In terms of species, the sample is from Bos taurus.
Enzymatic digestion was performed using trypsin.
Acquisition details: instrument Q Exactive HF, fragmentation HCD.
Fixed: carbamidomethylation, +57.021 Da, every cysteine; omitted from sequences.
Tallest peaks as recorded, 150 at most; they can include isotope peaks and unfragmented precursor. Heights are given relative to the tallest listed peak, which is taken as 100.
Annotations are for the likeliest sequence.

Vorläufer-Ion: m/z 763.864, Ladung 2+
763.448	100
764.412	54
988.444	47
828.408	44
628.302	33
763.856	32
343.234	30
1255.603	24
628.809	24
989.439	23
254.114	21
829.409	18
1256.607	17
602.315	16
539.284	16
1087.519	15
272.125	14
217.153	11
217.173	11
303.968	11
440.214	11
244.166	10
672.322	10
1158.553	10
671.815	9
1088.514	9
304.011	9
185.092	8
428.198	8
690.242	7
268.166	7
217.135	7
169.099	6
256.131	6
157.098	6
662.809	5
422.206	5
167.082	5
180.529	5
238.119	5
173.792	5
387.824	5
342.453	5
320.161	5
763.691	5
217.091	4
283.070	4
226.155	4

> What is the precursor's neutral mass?
Computed: 1525.713 Da. Method: (m/z − 1.00728) × 2.

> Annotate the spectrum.
y2 (244.166), y6 (602.315), y8 (828.408), y9 (988.444), y10 (1087.519), y11 (1158.553), y12 (1255.603), y12^2+ (628.302), y13^2+ (671.815), b2 (185.092), b3 (272.125), b5 (440.214), b6 (539.284), y2-H2O (226.155), y13-H2O^2+ (662.809), b2-H2O (167.082), b3-H2O (254.114), b5-H2O (422.206), a2 (157.098), internal PA (169.099), internal SPA-H2O (238.119), internal SPA (256.131), internal PAV (268.166), internal PAVC (428.198), y12^2+ iso1 (628.809), y13^2+ iso1 (672.322), y8 iso1 (829.409), y9 iso1 (989.439), y10 iso1 (1088.514), y12 iso1 (1256.607)

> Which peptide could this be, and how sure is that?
{"PSSPAVCPEPSSSPK": "99%"}

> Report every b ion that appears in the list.
b2, b3, b5 and b6.

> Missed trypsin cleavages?
No, none.

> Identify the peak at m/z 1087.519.
m/z 1087.519 is labelled y10, which refers to the last 10 residues (VCPEPSSSPK), charge 1+.

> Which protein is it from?
Isoform Tau-G of Microtubule-associated protein tau (MAPT, P29172-7), residues 70 to 84 (not unique: other genes encoding it, 2).